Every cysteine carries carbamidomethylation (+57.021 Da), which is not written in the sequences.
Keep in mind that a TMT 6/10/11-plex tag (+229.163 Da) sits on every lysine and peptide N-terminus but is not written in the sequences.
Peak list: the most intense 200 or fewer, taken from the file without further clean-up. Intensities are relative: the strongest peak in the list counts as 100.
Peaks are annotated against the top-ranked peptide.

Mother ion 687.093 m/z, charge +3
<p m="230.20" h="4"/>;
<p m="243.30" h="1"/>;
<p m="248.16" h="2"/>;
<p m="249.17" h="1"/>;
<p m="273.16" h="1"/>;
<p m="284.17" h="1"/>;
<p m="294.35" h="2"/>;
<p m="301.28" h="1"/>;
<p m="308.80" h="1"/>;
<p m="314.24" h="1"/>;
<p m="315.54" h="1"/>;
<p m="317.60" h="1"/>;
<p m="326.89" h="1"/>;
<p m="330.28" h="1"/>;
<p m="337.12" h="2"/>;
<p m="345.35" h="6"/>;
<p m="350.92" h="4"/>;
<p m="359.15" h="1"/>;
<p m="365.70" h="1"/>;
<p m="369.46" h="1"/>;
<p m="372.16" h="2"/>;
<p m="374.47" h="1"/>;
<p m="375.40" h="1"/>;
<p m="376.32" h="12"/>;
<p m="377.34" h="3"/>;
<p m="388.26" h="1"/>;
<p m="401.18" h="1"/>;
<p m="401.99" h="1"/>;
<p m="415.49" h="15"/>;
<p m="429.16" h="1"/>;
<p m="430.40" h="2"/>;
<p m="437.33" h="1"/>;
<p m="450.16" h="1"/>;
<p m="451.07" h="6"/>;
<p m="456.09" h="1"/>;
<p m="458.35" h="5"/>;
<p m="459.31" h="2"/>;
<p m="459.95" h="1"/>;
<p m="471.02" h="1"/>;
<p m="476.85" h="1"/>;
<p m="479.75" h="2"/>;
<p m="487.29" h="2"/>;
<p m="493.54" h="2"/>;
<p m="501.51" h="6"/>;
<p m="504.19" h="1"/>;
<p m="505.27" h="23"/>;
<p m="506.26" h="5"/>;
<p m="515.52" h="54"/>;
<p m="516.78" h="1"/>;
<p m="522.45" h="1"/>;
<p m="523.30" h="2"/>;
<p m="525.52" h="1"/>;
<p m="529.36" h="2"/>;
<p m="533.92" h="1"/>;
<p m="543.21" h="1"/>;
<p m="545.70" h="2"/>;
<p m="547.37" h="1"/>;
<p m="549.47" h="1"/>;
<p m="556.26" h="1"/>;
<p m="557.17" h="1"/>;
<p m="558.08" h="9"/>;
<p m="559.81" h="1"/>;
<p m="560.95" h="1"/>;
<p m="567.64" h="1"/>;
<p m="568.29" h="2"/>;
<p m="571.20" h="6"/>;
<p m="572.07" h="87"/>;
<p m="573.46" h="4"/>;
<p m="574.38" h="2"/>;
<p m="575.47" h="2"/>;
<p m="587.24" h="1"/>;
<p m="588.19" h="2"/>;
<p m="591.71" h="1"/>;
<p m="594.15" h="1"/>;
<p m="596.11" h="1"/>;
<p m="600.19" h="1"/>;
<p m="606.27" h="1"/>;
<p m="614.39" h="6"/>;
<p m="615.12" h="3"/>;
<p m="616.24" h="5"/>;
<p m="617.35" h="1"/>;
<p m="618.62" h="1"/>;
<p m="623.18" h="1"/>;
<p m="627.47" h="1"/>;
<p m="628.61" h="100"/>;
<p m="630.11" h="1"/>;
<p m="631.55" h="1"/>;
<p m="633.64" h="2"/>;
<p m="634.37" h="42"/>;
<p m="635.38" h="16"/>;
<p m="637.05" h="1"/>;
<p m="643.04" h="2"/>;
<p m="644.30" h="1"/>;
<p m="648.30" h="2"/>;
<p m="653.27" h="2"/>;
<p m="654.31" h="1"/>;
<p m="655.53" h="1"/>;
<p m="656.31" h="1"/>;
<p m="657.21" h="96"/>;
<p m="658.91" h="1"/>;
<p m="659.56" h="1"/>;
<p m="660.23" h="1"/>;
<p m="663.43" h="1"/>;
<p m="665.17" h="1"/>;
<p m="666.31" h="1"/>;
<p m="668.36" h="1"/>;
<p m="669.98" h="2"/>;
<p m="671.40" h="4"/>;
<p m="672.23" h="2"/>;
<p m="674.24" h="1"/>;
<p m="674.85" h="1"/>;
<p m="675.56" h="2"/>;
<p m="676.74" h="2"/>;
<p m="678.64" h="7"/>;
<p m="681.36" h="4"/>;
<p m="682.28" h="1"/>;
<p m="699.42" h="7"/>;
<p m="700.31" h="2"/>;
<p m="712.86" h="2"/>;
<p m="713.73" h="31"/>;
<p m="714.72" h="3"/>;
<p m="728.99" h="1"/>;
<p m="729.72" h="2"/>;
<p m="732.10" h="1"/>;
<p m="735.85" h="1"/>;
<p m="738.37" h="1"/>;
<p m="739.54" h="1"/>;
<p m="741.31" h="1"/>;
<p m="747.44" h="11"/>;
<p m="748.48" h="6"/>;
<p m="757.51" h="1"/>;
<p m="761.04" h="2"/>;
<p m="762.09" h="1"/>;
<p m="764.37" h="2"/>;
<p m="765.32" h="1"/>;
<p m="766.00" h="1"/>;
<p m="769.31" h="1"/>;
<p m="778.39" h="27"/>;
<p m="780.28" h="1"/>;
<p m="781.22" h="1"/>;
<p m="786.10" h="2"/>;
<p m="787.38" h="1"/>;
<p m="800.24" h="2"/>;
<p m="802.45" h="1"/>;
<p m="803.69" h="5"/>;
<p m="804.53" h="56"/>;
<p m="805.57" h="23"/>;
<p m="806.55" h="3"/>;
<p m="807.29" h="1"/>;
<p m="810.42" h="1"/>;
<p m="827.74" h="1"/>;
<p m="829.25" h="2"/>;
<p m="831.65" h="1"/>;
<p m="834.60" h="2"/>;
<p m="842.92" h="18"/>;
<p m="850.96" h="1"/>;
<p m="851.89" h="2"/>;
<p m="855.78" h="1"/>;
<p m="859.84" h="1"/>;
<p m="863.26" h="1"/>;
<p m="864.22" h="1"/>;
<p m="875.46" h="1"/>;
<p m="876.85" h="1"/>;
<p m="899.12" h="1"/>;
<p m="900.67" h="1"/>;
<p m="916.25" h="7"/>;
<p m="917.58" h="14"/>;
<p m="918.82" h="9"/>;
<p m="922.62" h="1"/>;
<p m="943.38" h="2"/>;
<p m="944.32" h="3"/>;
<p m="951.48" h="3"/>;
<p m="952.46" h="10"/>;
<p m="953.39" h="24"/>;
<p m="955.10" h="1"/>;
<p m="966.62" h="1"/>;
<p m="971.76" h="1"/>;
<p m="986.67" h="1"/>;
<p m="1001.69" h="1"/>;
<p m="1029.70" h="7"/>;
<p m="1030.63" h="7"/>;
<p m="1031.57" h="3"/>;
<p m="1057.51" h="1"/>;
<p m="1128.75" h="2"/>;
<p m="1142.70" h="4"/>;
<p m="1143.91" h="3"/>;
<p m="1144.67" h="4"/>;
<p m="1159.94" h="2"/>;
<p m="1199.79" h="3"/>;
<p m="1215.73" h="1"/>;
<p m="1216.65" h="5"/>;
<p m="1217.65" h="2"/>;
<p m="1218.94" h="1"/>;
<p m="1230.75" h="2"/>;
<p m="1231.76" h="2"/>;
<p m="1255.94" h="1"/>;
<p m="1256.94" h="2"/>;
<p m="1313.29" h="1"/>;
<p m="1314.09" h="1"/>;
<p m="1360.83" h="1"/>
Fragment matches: 376.32 y1 +K; 505.27 y2 +E; 634.37 y3 +E; 747.44 y4 +I; 804.53 y5 +G; 917.58 y6 +L; 294.35 b1^2 +K; 350.92 b2^2 +I; 415.49 b3^2 +E; 1029.70 b5 +AE; 515.52 b5^2; 1142.70 b6 +L; 572.07 b6^2; 628.61 b7^2 +L; 657.21 b8^2 +G; 713.73 b9^2 +I; 778.39 b10^2 +E; 842.92 b11^2 +E; 671.40 y10-H2O^2; 377.34 y1 13C; 506.26 y2 13C; 635.38 y3 13C; 748.48 y4 13C; 805.57 y5 13C
Call: KIEAELLGIEEK
Assignment confidence: near certain, 99%
Elemental formula: C85[13C]12H166N17[15N]3O27 | Calculated mass: 2058.2545 Da | Share of listed intensity explained: 65% | Neutral mass: 2058.257 Da

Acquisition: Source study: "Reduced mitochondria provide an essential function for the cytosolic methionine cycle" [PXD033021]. The sample is from Paratrimastix pyriformis. Sample conditions: material: cells; tmt channels: differential centrifugation subcellular fractions (LOPIT). The proteins had been digested by trypsin. Which instrument and fragmentation? Orbitrap Fusion and CID. Fragment m/z values are accurate only to about 0.5.